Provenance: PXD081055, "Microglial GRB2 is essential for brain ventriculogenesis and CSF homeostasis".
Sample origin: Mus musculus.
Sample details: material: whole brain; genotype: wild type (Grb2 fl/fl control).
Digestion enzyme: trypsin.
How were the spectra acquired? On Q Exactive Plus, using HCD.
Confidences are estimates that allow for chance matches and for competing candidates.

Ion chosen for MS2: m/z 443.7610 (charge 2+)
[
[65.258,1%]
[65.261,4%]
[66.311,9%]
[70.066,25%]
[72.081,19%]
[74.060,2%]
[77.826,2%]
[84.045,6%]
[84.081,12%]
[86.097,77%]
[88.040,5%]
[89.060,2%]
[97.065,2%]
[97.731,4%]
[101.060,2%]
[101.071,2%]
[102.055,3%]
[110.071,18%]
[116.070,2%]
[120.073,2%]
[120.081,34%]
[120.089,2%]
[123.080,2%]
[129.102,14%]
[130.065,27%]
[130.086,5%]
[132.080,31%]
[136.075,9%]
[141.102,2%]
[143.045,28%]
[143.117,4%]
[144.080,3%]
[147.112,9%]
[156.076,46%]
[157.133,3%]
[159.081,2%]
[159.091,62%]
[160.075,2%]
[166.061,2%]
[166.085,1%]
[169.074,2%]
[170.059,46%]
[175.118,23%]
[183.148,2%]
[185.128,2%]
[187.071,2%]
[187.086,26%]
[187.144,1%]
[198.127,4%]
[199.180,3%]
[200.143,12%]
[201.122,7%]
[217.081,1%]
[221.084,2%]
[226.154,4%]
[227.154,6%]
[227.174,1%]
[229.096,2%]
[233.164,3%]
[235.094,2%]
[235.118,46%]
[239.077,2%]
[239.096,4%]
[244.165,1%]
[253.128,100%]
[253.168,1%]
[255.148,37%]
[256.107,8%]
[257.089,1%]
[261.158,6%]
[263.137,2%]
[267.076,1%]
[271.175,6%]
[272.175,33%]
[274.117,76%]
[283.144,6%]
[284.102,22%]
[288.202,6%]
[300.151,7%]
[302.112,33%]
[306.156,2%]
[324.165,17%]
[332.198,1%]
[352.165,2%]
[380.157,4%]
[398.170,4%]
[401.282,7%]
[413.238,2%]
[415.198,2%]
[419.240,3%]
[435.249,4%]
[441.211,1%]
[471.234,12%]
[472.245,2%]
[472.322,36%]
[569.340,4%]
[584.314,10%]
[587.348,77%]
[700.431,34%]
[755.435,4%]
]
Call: WLDALIR
Conf.: 0.99
Modified residues: none | Molecular formula: C42H67N11O10 | Error: +0.2 ppm | Matched intensity: 30% | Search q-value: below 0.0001 | Source protein: Phosphatidylinositol 3,4,5-trisphosphate-dependent Rac exchanger 1 protein (Prex1, Q69ZK0) | Position in protein: 378-384 | Precursor neutral mass: 885.507 Da | Residues whose order the peaks leave open: none
Matched peaks: 86.097: immonium L/I | 88.040: immonium D | 159.091: immonium W | 175.118: y1 | 271.175: y2-NH3 | 272.175: a2 | 288.202: y2 | 401.282: y3 | 413.238: LDAL internal | 415.198: b3 | 435.249: precursor-NH3^2 | 472.322: y4 | 569.340: y5-H2O | 587.348: y5 | 700.431: y6